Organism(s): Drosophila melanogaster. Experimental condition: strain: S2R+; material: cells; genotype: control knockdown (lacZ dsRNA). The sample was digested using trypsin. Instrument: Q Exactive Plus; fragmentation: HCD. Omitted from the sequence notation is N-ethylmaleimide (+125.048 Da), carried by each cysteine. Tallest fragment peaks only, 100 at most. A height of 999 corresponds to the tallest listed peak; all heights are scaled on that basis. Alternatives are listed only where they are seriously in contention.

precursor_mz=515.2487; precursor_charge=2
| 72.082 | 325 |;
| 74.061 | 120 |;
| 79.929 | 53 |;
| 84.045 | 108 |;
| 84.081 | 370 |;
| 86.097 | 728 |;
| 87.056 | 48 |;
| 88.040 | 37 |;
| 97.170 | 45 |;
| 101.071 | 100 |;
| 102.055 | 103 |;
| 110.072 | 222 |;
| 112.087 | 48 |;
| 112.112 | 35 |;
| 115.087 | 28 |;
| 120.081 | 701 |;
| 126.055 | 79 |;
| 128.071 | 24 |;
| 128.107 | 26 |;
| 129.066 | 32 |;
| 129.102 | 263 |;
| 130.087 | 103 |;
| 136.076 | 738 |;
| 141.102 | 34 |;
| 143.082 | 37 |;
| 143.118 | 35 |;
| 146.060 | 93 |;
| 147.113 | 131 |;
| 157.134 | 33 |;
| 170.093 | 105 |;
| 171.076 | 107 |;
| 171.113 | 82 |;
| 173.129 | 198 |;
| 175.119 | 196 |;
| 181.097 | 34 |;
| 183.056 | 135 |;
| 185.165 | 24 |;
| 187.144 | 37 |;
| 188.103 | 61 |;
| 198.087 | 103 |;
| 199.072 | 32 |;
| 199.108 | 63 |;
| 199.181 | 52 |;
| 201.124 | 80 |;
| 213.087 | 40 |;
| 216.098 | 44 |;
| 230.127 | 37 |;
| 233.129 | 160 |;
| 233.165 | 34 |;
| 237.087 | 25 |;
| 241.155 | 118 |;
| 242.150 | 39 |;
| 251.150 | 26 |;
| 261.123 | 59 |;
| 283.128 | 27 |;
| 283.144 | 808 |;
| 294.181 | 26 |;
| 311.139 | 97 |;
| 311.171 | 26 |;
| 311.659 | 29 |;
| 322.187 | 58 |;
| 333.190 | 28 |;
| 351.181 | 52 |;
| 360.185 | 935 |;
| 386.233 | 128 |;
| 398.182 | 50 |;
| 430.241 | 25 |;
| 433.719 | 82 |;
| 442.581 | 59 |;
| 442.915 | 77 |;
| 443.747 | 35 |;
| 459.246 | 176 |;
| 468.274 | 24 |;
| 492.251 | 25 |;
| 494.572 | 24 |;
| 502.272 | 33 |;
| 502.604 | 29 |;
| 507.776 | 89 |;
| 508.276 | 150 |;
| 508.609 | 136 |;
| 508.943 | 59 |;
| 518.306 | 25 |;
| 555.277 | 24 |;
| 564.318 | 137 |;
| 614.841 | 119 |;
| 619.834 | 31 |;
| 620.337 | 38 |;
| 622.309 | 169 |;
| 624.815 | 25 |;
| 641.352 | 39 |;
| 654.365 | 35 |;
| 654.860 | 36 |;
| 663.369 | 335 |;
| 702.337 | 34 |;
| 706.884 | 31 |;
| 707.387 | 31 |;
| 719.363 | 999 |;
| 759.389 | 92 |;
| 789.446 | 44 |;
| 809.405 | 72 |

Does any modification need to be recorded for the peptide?
No modifications to list.

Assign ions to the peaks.
y1 = 175.119, y2 = 322.187, y3 = 459.246, y4 = 622.309, y4++ = 311.659, y5 = 719.363, y5++ = 360.185, y6++ = 433.719, b2 = 311.139, y5-NH3 = 702.337, a2 = 283.144, int(PY-CO) = 233.129, int(PY) = 261.123, int(PYH) = 398.182, imm H = 110.072, imm R-NH3 = 112.087, imm F = 120.081, imm Y = 136.076

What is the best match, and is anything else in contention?
YFPYHFR (99%)

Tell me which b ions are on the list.
b2.

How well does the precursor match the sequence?
Calculated m/z: 515.2507; error: -3.9 ppm.

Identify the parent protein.
THO complex subunit 2 (tho2, E2QCS8), residues 575 to 581.